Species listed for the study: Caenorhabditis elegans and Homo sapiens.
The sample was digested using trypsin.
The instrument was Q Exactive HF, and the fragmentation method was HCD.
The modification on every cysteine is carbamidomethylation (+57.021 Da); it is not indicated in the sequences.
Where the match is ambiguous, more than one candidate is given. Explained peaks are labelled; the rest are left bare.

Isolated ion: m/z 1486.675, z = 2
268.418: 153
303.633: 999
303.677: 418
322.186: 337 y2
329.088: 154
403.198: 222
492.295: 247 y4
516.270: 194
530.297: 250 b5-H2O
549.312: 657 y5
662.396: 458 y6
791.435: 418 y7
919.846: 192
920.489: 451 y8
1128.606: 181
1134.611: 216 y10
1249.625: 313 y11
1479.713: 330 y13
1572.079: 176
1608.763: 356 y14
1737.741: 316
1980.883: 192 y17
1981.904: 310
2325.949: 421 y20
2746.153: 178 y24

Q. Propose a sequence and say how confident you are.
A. LIYGTVTEDNEEEDDDTLEELGGLFR
Assignment confidence: 99%

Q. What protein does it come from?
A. Ribosome biogenesis protein BMS1 homolog (BMS1, Q14692, Homo sapiens), residues 692 to 717.

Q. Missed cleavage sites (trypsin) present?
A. None present.

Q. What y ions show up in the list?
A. y2, y4, y5, y6, y7, y8, y10, y11, y13, y14, y17, y20 and y24.